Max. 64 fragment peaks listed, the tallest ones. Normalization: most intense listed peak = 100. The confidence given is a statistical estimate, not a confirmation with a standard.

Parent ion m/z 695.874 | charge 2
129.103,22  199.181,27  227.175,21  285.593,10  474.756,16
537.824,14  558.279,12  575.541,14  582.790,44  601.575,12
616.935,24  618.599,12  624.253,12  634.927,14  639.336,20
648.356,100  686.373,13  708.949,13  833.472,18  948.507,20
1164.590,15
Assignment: ILSEN[Deamidated]GKPPAAHR
Estimated confidence: 90%
PTMs: deamidation on N5; Molecular formula: C60H99N19O19; Explained intensity: 64%; Bonds covered: 5 of 12; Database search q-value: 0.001
Labelled peaks:
m/z 648.356: y6
m/z 833.472: y8
m/z 948.507: y9
m/z 474.756: y9²⁺
m/z 1164.590: y11
m/z 582.790: y11²⁺
m/z 639.336: y12²⁺
m/z 227.175: b2
m/z 558.279: b5
m/z 199.181: a2

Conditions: For digestion, trypsin was used. Setup: LTQ Orbitrap Elite, HCD.